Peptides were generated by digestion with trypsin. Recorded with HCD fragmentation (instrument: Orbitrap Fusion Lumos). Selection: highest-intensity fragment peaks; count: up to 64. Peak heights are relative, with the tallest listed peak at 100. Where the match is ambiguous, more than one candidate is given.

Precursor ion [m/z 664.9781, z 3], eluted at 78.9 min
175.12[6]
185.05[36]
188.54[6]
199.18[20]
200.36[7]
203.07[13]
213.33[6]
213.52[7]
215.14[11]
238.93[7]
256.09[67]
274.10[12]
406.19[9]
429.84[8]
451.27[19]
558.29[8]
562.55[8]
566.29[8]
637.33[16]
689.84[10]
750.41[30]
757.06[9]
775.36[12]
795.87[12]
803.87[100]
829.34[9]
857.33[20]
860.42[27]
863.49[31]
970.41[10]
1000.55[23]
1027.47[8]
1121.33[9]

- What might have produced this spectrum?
  DSALGGDDFDHLLADYIR, 99%

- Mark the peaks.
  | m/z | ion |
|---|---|
| 175.12 | y1 |
| 185.05 | b2-H2O |
| 203.07 | b2 |
| 256.09 | b3-H2O |
| 274.10 | b3 |
| 451.27 | y3 |
| 558.29 | y9++ |
| 566.29 | y4 |
| 637.33 | y5 |
| 750.41 | y6 |
| 775.36 | y13++ |
| 803.87 | y14++ |
| 860.42 | y15++ |
| 863.49 | y7 |
| 1000.55 | y8 |

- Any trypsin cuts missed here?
  Missed sites: 0.

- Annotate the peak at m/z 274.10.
  It is b3 at m/z 274.10: the first 3 residues (DSA), charge 1+.

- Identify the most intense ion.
  Identity of m/z 803.87: y14++ - the last 14 residues (GGDDFDHLLADYIR), charge 2+.

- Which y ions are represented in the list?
  y1, y3, y4, y5, y6, y7, y8, y9, y13, y14 and y15.